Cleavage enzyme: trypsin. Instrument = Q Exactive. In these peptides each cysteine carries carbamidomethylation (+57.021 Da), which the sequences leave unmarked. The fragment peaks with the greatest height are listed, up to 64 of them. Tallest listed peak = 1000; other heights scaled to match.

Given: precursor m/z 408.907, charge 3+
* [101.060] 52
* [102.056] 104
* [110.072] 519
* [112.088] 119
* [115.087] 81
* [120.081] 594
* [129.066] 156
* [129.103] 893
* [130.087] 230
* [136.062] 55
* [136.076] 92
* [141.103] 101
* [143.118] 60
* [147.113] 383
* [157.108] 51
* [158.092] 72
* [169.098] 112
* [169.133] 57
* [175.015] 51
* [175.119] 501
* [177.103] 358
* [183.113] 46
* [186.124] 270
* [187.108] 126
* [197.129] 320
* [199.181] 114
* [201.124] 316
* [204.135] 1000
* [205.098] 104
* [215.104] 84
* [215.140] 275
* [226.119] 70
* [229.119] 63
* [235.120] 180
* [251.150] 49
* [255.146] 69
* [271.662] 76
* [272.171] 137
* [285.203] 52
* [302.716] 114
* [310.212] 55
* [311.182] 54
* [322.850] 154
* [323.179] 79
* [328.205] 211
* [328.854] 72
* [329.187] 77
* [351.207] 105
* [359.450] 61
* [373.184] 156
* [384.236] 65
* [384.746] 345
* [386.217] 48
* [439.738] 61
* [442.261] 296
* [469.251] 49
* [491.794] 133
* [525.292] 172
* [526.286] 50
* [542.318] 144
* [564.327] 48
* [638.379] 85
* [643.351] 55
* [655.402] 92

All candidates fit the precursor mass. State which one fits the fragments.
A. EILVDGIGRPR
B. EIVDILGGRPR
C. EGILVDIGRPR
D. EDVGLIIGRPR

Choice B, EIVDILGGRPR. Number of matched b and y ions: 5 for A, 9 for B, 2 for C and 2 for D.

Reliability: firm, 99%
Peak labels:
mz,ion
175.119,y1
272.171,y2
542.318,y5
271.662,y5^2
655.402,y6
328.205,y6^2
384.746,y7^2
442.261,y8^2
491.794,y9^2
157.108,y1-18
158.092,y1-17
255.146,y2-17
525.292,y5-17
638.379,y6-17
102.056,a1
215.140,a2
311.182,internal-GRP
384.236,internal-LGGR
112.088,immonium R-17